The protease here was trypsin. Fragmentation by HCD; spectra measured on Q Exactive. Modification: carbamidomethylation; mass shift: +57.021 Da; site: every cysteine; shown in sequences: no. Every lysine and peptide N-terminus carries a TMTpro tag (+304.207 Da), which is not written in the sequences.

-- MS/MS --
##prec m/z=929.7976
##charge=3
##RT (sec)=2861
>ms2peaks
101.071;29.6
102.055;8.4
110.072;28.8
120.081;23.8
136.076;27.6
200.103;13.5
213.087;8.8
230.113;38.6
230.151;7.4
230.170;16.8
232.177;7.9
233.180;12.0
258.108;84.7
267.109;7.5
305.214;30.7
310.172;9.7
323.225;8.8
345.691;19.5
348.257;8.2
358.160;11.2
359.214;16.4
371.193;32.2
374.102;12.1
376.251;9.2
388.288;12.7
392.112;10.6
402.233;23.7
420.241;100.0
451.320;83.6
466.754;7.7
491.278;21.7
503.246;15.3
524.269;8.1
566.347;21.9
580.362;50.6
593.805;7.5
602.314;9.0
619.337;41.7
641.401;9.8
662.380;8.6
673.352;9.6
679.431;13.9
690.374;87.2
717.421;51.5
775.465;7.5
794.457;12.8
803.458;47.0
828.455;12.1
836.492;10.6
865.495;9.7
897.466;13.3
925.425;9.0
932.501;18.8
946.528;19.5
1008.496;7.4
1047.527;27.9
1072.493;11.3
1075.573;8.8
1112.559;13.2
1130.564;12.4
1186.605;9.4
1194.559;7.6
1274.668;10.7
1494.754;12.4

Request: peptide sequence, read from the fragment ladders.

Since the precursor at m/z 929.7976 has charge 3+, its neutral mass is 2786.371 Da.

Reading from the C-terminal end, the y series starts at water plus a proton (19.018):
y1 451.320: +432.302 = K(+304.21)
y2 580.362: +129.042 = E
y3 717.421: +137.059 = H
y5 946.528: +229.107 = a gap (could be Q + T, in either order)
y6 1075.573: +129.045 = E
y8 1274.668: +199.095 = a gap (could be A + Q, in either order)
y10 1494.754: +220.086 = a gap (could be G + Y, in either order)
Step from the final y ion to the whole peptide (MH+): 1292.62 = a stretch that the mass alone does not identify

b series, read from the N-terminus, starting from a proton (1.007):
b1 420.241: +419.234 = maybe D, after taking off the terminal +304.21
b2 491.278: +71.037 = A
b3 619.337: +128.059 = Q
b4 690.374: +71.037 = A
b5 803.458: +113.084 = L/I
b6 932.501: +129.043 = E
b7 1047.527: +115.026 = D
b8 1194.559: +147.032 = M(+15.99)

b 1194.559 plus y 1494.754 differs from the neutral mass plus two protons by 99.07 = V

These singly charged ions give only part of the sequence: [419.234]AQALEDM[Oxidation]V[220.086][199.095]E[229.107]HEK. L stands for leucine or isoleucine, which have the same mass.

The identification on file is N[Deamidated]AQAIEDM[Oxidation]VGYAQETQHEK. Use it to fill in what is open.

419.234: [TMTpro]-N[Deamidated], 419.234 by calculation
220.086: GY, 220.085 by calculation
199.095: AQ, 199.096 by calculation
229.107: TQ, 229.106 by calculation
Total: 2786.368 Da calculated, 2786.371 Da from the precursor.

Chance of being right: 0.99
Peak annotations:
101.071 Imm-Q
102.055 Imm-E
110.072 Imm-H
136.076 Imm-Y
200.103 int AQ
230.113 int TQ
258.108 int QE
267.109 int HE
305.214 tag ion
358.160 int IED
359.214 y3++
374.102 int EDM[Oxidation]-H2O
392.112 int EDM[Oxidation]
420.241 b1+
451.320 y1+
491.278 b2+
580.362 y2+
593.805 y7-NH3++
602.314 y7++
619.337 b3+
662.380 a4+
673.352 b4-NH3+
690.374 b4+
717.421 y3+
775.465 a5+
803.458 b5+
828.455 y4-NH3+
932.501 b6+
946.528 y5+
1047.527 b7+
1075.573 y6+
1130.564 b8-CH4SO+
1186.605 y7-NH3+
1194.559 b8+
1274.668 y8+
1494.754 y10+